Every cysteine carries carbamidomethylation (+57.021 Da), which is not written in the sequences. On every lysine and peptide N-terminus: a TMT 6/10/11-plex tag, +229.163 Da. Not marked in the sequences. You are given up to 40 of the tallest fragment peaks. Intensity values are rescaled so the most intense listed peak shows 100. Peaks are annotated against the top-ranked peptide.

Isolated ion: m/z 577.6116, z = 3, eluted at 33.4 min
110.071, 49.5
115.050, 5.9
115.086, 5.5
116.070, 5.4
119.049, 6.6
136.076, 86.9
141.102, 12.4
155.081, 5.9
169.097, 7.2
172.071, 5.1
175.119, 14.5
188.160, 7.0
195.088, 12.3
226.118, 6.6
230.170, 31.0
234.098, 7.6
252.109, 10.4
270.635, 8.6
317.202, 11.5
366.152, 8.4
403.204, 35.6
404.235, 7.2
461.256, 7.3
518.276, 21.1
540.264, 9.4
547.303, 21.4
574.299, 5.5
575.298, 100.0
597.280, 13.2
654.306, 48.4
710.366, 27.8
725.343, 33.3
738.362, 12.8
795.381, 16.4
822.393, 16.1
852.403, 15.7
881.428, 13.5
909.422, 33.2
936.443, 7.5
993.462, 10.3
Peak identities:
ion	m/z
y(1)	175.12
y(4)	403.20
y(5)	540.26
y(5)(2+)	270.64
y(6)	597.28
y(7)	654.31
y(8)	725.34
y(9)	822.39
y(11)	936.44
y(12)	993.46
b(1)	317.20
b(2)	404.24
b(3)	461.26
b(4)	518.28
b(5)	575.30
b(6)	738.36
b(7)	795.38
b(8)	852.40
b(9)	909.42
a(5)	547.30
a(6)	710.37
a(9)	881.43
int GG	115.05
int PA-CO	141.10
int GP	155.08
int PA	169.10
int GN	172.07
int GH	195.09
int GPA	226.12
int GGH	252.11
int HGGN	366.15
immonium H	110.07
immonium Y	136.08
intact tag	230.17
Shortlist: {"SSGGGYGGGPAGGHGGNR": "99%"}
Modified residues: only the fixed ones
Formula: C67[13C]4H108N25[15N]O25
Theoretical neutral mass: 1729.8083 Da
Precursor mass error: +2.7 ppm
Share of listed intensity explained: 95%
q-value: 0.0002
Species: Homo sapiens
Precursor neutral mass: 1729.813 Da

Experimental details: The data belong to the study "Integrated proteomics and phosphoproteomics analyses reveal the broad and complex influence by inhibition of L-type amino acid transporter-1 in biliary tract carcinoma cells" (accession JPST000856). The sample originates from Homo sapiens. Sample details: strain: KKU-100; material: biliary tract cancer cells; extract: whole proteome. For digestion, trypsin was used. Instrument = Q Exactive.